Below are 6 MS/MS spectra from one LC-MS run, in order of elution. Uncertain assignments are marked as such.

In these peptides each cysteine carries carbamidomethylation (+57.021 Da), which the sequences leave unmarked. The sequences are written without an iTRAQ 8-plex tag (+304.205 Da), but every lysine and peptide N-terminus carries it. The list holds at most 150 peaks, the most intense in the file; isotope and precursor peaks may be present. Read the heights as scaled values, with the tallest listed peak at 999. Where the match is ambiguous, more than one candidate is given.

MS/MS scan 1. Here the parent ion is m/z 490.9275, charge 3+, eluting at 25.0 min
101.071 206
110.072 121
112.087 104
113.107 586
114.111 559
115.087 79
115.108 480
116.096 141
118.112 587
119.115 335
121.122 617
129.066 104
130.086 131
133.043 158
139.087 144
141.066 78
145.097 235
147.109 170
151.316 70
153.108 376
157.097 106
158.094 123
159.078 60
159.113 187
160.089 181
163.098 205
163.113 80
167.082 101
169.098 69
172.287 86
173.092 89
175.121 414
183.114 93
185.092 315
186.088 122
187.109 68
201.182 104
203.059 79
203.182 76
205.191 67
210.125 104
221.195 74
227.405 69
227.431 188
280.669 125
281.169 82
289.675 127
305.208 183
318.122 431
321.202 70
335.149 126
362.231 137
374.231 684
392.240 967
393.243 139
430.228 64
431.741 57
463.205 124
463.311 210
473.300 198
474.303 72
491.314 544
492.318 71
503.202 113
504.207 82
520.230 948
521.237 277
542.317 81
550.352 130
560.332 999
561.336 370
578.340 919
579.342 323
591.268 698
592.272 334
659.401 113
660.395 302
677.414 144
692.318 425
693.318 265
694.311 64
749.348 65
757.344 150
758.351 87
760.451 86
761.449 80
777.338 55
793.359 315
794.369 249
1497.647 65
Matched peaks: y1 +R at 175.121; y2 +C at 335.149; y3 +Q at 463.205; y4 +G at 520.230; y5 +A at 591.268; y6 +T at 692.318; y7 +T at 793.359; b1 +S at 392.240; b3 +VS at 578.340; b4 +V at 677.414; y1-NH3 at 158.094; y2-NH3 at 318.122; y4-NH3 at 503.202; b2-H2O at 473.300; b3-H2O at 560.332; b4-H2O at 659.401; b5-H2O at 760.451; a2 at 463.311; a3 at 550.352; int AG at 129.066; int TA-CO at 145.097; int VS-CO at 159.113; int VS-H2O at 169.098; int TA at 173.092; int GQ at 186.088; int VS at 187.109; imm. Q at 101.071; imm. R-NH3 at 112.087; imm. C(cam) at 133.043; tag reporter at 113.107; tag reporter at 114.111; tag reporter at 115.108; tag reporter at 118.112; tag reporter at 119.115; tag reporter at 121.122; b1 13C at 393.243; b2-H2O 13C at 474.303; y4-NH3 13C at 504.207; y4 13C at 521.237; b3-H2O 13C at 561.336; b3 13C at 579.342; y5 13C at 592.272; y6 13C at 693.318; b5-H2O 13C at 761.449; y7 13C at 794.369
Rank 1: SVSVTTAGQCR isolated at M+1 (confident)

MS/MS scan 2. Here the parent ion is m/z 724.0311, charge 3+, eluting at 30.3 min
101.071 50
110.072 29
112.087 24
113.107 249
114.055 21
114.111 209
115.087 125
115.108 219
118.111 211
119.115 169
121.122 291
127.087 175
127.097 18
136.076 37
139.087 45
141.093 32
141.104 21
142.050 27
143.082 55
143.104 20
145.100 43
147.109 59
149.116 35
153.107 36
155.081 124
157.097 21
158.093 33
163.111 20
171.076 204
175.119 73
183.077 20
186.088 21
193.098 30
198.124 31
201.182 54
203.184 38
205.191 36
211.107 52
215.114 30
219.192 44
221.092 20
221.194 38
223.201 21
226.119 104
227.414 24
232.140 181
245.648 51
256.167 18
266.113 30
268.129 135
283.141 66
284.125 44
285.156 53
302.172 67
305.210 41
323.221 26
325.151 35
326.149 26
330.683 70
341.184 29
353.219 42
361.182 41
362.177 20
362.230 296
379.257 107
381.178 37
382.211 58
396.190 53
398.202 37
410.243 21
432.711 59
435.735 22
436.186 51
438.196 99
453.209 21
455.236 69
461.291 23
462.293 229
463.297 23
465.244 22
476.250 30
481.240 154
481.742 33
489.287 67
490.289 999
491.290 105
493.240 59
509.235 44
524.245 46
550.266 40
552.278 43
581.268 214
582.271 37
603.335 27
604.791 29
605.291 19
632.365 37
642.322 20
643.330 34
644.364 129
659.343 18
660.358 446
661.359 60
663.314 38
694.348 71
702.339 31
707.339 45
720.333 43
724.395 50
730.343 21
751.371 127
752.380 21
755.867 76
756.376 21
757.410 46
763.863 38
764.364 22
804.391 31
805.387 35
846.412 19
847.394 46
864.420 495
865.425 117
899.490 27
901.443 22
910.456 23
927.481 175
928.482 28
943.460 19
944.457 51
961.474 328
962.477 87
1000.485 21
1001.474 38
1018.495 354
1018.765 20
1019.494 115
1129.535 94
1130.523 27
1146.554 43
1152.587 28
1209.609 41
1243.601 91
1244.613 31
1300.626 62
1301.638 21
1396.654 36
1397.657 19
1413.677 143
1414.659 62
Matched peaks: -
Rank 1: unassigned

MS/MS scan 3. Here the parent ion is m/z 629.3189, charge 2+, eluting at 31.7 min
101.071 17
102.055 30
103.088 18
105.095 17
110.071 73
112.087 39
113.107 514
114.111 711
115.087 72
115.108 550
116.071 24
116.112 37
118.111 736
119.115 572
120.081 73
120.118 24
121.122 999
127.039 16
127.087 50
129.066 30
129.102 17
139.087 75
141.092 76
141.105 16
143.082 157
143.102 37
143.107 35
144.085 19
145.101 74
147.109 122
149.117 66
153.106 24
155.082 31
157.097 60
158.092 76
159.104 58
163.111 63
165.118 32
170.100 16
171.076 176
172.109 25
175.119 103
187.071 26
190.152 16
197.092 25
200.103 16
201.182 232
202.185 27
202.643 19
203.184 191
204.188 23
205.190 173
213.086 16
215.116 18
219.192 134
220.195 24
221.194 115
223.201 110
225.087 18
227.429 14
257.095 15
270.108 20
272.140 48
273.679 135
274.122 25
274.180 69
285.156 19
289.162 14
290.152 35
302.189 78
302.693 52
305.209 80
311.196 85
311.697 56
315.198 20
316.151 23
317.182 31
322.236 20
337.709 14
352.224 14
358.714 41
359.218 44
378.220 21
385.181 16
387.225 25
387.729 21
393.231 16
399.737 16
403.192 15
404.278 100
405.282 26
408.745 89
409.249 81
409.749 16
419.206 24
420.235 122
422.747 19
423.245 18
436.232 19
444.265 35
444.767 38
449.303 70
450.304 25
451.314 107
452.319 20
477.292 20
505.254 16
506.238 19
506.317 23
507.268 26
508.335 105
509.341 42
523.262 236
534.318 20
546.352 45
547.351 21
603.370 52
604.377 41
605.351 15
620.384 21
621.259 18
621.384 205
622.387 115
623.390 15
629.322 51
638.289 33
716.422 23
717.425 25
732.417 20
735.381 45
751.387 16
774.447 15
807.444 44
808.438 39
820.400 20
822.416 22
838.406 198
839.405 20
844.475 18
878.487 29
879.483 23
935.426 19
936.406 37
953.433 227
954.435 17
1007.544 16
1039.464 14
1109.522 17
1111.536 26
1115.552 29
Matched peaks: y1 +R at 175.119; y3 +GG at 289.162; y4 +F at 436.232; y5 +S at 523.262; y6 +D at 638.289; y8 +SL at 838.406; b1 +N(deam) at 420.235; b2 +S at 507.268; b4 +LD at 735.381; b5 +S at 822.416; y1-NH3 at 158.092; y2-NH3 at 215.116; y4-NH3 at 419.206; y5-H2O at 505.254; y5-NH3 at 506.238; y6-NH3 at 621.259; y8-H2O at 820.400; p 2+ at 629.322; imm. R-NH3 at 112.087; tag reporter at 113.107; tag reporter at 114.111; tag reporter at 115.108; tag reporter at 116.112; tag reporter at 118.111; tag reporter at 119.115; tag reporter at 120.118; tag reporter at 121.122; y8 13C at 839.405
Rank 1: N(deam)SLDSFGGR (confident)

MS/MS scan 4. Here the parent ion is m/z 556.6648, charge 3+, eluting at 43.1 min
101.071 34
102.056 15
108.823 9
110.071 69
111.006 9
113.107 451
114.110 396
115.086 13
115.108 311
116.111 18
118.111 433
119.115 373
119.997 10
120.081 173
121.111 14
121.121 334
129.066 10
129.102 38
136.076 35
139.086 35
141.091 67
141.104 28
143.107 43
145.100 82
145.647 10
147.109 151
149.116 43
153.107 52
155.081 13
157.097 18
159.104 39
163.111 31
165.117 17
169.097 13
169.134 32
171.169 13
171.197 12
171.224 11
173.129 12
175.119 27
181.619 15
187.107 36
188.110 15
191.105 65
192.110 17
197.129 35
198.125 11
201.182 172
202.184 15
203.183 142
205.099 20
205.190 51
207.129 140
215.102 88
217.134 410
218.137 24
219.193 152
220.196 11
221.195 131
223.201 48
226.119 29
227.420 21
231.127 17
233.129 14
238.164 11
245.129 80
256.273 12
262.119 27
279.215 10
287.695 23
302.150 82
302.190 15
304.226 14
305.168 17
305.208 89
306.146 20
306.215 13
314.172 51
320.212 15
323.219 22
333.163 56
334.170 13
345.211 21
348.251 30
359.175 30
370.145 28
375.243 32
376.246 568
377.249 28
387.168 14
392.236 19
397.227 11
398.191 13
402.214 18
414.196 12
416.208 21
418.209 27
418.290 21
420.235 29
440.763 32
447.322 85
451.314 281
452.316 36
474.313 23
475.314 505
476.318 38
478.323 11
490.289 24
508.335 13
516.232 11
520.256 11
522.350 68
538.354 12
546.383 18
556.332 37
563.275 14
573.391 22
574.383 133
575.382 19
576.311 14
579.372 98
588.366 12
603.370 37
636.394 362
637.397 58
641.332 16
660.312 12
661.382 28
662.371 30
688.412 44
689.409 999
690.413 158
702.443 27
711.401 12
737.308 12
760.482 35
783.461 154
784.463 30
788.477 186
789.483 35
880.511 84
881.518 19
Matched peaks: y1 +K at 451.314; y2 +A at 522.350; y3 +G at 579.372; y4 +G at 636.394; y5 +F at 783.461; y5 2+ at 392.236; y6 +P at 880.511; y6 2+ at 440.763; y7 2+ +V at 490.289; b1 +A at 376.246; b2 +V at 475.314; b3 +V at 574.383; b4 +D at 689.409; b5 +V at 788.477; a1 at 348.251; a2 at 447.322; a3 at 546.383; a5 at 760.482; int GA-CO at 101.071; int GA at 129.066; int VP-CO at 169.134; int VD-CO at 187.107; int VP at 197.129; int VD at 215.102; int PF-CO at 217.134; int PF at 245.129; int FGG at 262.119; int PFG at 302.150; cleaved tag at 305.208; tag reporter at 113.107; tag reporter at 114.110; tag reporter at 115.108; tag reporter at 116.111; tag reporter at 118.111; tag reporter at 119.115; tag reporter at 121.111; tag reporter at 121.121; int PF-CO 13C at 218.137; cleaved tag 13C at 306.215; b1 13C at 377.249; y1 13C at 452.316; b2 13C at 476.318; b3 13C at 575.382; y4 13C at 637.397; b4 13C at 690.413; y5 13C at 784.463; b5 13C at 789.483; y6 13C at 881.518
Rank 1: AVVDVPFGGAK (confident)

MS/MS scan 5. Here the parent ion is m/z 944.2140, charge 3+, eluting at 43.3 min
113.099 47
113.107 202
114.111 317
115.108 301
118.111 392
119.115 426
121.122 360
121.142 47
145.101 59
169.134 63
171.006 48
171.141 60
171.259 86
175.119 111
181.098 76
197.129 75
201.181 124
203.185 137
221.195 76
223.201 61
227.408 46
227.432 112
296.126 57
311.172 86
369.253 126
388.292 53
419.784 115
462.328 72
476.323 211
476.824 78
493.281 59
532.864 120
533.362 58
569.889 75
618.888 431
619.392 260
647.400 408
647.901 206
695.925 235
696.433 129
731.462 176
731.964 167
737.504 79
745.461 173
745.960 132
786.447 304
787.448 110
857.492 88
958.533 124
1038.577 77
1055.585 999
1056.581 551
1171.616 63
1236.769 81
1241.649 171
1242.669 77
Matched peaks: y1 +R at 175.119; y7 at 786.447; y8 +A at 857.492; y9 +T at 958.533; y10 +P at 1055.585; y12 +AD at 1241.649; b1 +K at 737.504; b1 2+ at 369.253; b2 2+ +T at 419.784; b3 2+ +L at 476.323; b4 2+ +L at 532.864; b6 +GD at 1236.769; b6 2+ at 618.888; b7 2+ +G at 647.400; b8 2+ +P at 695.925; b9 2+ +V at 745.461; y10-NH3 at 1038.577; int PV-CO at 169.134; int PV at 197.129; int PNV at 311.172; tag reporter at 113.107; tag reporter at 114.111; tag reporter at 115.108; tag reporter at 118.111; tag reporter at 119.115; tag reporter at 121.122; b3 2+ 13C at 476.824; b4 2+ 13C at 533.362; b6 2+ 13C at 619.392; b7 2+ 13C at 647.901; b8 2+ 13C at 696.433; b9 2+ 13C at 745.960; y7 13C at 787.448; y10 13C at 1056.581
Rank 1: KTLLGDGPVVADPTAPNVTVTR isolated at M+1 (confident)

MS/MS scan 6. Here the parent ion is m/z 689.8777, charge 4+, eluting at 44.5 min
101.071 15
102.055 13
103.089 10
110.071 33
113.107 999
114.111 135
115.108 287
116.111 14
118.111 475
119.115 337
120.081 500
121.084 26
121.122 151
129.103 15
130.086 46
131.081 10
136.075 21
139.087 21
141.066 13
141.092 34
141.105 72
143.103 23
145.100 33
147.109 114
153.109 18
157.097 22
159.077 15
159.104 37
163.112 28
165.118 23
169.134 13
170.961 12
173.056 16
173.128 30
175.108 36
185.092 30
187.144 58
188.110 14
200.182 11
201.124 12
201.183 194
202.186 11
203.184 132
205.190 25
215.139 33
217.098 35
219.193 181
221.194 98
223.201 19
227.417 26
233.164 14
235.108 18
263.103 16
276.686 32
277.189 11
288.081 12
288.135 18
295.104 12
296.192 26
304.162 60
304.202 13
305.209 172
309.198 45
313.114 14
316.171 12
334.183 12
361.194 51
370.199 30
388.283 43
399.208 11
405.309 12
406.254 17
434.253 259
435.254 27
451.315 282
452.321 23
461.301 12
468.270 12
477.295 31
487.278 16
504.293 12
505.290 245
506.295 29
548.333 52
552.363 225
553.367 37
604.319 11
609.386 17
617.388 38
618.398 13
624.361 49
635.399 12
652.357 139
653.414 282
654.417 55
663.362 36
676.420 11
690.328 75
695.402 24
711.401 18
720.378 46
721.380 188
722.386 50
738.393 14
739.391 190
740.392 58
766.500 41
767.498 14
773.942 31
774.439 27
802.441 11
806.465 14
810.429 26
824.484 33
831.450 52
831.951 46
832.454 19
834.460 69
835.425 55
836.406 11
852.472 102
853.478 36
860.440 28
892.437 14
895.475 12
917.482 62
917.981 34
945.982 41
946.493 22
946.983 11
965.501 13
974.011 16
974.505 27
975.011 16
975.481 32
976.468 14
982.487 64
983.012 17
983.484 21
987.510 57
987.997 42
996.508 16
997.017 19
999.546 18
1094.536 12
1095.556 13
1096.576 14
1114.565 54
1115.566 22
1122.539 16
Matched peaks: -
Rank 1: unassigned

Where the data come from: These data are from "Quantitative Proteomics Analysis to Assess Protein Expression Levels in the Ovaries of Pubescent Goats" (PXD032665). Sample from Capra hircus. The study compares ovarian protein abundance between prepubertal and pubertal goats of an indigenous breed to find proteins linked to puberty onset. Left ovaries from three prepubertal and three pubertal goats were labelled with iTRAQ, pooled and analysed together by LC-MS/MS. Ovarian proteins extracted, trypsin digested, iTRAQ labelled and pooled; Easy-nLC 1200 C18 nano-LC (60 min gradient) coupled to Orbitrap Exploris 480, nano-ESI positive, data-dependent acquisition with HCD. Recorded for this sample: strain: Anhui white goat; material: ovary; itraq mix: prepubertal and pubertal ovaries. Peptides were produced with trypsin as the protease.